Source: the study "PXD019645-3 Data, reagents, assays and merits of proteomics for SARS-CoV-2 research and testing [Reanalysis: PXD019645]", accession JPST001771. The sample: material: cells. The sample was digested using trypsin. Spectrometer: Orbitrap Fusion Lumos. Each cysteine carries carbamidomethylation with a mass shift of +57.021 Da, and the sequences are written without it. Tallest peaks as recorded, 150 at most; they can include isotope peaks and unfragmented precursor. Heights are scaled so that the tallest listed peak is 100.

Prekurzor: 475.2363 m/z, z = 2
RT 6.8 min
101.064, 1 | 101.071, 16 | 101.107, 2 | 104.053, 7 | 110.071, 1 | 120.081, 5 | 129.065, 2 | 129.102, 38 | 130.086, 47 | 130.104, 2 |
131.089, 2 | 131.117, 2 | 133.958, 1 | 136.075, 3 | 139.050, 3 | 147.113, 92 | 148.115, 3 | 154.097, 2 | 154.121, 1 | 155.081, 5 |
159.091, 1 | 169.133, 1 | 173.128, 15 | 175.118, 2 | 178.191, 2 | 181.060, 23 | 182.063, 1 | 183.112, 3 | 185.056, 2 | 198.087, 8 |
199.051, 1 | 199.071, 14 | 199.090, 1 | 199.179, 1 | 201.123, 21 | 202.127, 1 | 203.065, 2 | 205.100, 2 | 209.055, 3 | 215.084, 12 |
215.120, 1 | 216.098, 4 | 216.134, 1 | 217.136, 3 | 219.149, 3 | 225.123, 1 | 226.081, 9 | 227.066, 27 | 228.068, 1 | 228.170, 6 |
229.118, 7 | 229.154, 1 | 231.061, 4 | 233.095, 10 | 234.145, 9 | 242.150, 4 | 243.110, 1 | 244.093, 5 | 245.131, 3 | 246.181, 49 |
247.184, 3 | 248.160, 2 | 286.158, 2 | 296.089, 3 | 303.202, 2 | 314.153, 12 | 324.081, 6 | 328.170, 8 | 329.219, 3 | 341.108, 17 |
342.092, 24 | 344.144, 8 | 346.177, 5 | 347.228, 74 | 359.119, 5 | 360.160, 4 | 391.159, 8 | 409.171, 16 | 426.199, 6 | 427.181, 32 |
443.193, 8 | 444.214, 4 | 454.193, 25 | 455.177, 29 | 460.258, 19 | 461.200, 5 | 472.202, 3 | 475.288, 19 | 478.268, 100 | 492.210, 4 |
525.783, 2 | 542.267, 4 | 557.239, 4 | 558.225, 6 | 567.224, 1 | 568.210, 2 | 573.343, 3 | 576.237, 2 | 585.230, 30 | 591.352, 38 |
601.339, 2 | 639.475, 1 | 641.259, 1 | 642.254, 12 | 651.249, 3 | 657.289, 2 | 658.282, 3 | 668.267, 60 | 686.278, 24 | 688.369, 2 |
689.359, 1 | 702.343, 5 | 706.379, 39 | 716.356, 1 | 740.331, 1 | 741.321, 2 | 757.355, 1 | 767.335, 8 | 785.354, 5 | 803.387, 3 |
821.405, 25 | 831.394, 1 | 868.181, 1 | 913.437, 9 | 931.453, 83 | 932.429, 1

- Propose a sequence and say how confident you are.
  * QDDLMTVK, 99%

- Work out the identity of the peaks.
  - 101.071: a1
- 101.107: imm. K
- 104.053: imm. M
- 129.102: y1-H2O
- 130.086: y1-NH3
- 130.104: y1-H2O M+1
- 131.089: y1-NH3 M+1
- 147.113: y1
- 148.115: y1 M+1
- 173.128: int. TV-CO
- 183.112: int. TV-H2O
- 201.123: int. TV
- 202.127: int. TV M+1
- 203.065: int. DD-CO
- 205.100: int. MT-CO
- 215.084: int. MT-H2O
- 216.098: a2
- 217.136: int. LM-CO
- 226.081: b2-H2O
- 227.066: b2-NH3
- 228.068: b2-NH3 M+1
- 228.170: y2-H2O
- 229.118: int. DL
- 229.154: y2-NH3
- 231.061: int. DD
- 233.095: int. MT
- 244.093: b2
- 245.131: int. LM
- 246.181: y2
- 247.184: y2 M+1
- 328.170: int. LMT-H2O
- 329.219: y3-H2O
- 341.108: b3-H2O
- 342.092: b3-NH3
- 344.144: int. DDL
- 346.177: int. LMT
- 347.228: y3
- 359.119: b3
- 360.160: int. DLM
- 454.193: b4-H2O
- 455.177: b4-NH3
- 460.258: y4-H2O
- 472.202: b4
- 478.268: y4
- 573.343: y5-H2O
- 585.230: b5-H2O
- 591.352: y5
- 686.278: b6-H2O
- 688.369: y6-H2O
- 689.359: y6-NH3
- 706.379: y6
- 785.354: b7-H2O
- 803.387: y7-H2O
- 821.405: y7

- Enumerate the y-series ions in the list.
  y1, y2, y3, y4, y5, y6 and y7.

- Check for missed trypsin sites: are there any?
  It has none.

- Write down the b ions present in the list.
  b2, b3 and b4.

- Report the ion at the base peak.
  m/z 478.268 is assigned as y4, that is, the last 4 residues (MTVK), charge 1+.